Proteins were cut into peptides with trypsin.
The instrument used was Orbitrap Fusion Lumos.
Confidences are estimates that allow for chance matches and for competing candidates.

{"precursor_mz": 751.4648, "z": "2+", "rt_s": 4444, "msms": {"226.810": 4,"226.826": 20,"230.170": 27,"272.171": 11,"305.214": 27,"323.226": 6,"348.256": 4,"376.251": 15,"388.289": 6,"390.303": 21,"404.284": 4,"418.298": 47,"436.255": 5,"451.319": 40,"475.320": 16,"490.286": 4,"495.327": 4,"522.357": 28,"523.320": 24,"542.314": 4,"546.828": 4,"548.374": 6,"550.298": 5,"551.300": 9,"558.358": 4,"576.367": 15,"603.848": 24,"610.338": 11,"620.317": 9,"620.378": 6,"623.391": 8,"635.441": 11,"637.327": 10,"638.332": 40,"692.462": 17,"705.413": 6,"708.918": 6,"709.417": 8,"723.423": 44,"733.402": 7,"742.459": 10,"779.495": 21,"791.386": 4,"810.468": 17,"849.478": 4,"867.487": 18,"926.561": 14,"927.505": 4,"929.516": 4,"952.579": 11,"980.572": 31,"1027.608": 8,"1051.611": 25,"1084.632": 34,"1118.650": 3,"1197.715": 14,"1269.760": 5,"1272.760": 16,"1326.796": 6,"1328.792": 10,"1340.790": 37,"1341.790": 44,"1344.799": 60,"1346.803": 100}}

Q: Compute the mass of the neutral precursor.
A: Neutral mass: 1500.915 Da; formula: (m/z − 1.00728) × 2.

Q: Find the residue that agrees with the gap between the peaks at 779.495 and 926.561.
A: That is a gap of 147.066, so it matches phenylalanine (F) (residue mass 147.068).

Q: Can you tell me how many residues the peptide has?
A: The peptide is 9 residues long.

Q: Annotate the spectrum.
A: cleaved tag at 305.214 | a1 at 390.303 | b1 at 418.298 | y1 at 451.319 | b2 at 475.320 | y2 at 522.357 | a3 at 548.374 | b3-H2O at 558.358 | b3 at 576.367 | y3 at 635.441 | y4 at 692.462 | p-H2O++ at 742.459 | y5 at 779.495 | b5 at 810.468 | b6-H2O at 849.478 | b6 at 867.487 | y6 at 926.561 | a7 at 952.579 | b7 at 980.572 | y7 at 1027.608 | b8 at 1051.611 | y8 at 1084.632

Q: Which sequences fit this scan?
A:
#1 [+304.2071]-LGTFSGLAK[+304.2071] - 99%

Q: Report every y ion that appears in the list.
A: y1, y2, y3, y4, y5, y6, y7 and y8.

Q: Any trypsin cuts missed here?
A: No.

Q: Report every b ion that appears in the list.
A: b1, b2, b3, b5, b6, b7 and b8.

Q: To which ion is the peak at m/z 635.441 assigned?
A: m/z 635.441 represents y3, namely the last 3 residues (LAK), charge 1+.